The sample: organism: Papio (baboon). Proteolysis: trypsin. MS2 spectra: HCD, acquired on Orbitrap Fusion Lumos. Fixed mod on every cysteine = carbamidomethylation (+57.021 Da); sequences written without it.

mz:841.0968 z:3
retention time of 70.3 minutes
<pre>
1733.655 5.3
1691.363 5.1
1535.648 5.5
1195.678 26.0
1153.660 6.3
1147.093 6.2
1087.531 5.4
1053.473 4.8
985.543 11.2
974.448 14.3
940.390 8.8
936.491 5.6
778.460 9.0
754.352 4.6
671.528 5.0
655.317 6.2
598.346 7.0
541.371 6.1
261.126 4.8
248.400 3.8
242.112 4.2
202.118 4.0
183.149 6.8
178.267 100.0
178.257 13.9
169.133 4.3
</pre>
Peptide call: M[Oxidation]LDLYCQISSVPIGYSHPALLK - probable
Mass error: -2.8 ppm
Bond coverage: 6 of 21
Protein: 4-aminobutyrate aminotransferase, mitochondrial (ABAT, A0A2I3N2G8)
Measured neutral mass: 2520.269 Da
Marked peaks:
m/z 541.371: y5
m/z 985.543: y9
m/z 1195.678: y11
m/z 598.346: y11(2+)
m/z 261.126: b2
m/z 940.390: b7
m/z 1053.473: b8
m/z 655.317: internal PIGYSH